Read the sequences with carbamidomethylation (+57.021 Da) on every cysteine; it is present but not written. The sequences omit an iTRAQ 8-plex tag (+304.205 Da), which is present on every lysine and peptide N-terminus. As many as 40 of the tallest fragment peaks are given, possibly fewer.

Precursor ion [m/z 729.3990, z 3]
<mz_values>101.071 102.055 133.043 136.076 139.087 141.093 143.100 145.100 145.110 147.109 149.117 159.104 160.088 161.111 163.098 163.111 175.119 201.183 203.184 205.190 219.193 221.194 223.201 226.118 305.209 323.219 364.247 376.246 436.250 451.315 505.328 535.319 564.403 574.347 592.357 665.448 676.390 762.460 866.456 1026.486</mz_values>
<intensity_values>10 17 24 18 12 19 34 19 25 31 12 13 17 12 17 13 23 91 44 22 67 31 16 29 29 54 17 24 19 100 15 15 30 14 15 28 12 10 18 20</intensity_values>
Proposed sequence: SLSLGQECDNLTIK (0.90)
Formula: C79[13C]14H160N24[15N]2O31S
Monoisotopic mass: 2185.1874 Da
Intensity explained: 30%
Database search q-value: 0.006
Species: Microcystis aeruginosa
Fragment ions:
mz,ion
451.315,y_1
564.403,y_2
305.209,tag ion
665.448,y_3
133.043,imm C(cam)
102.055,imm E
364.247,a_1
592.357,b_3
505.328,b_2
574.347,b_3-18
762.460,b_5
101.071,imm Q

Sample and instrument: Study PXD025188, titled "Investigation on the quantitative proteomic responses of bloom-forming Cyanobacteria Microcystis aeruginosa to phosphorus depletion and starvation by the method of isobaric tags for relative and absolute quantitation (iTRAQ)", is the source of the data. Material from Microcystis aeruginosa was analysed. Sample conditions: strain: FACHB-905; material: cells; medium: BG-11 with varied phosphorus; time: 7 days; mixed conditions: phosphorus 5.4 mg/L (2 replicates), 0.054 mg/L (3 replicates), 0 mg/L (3 replicates); fraction: SCX fraction 5. Cleaved with trypsin. The measurements used Q Exactive HF as the mass spectrometer and HCD for fragmentation.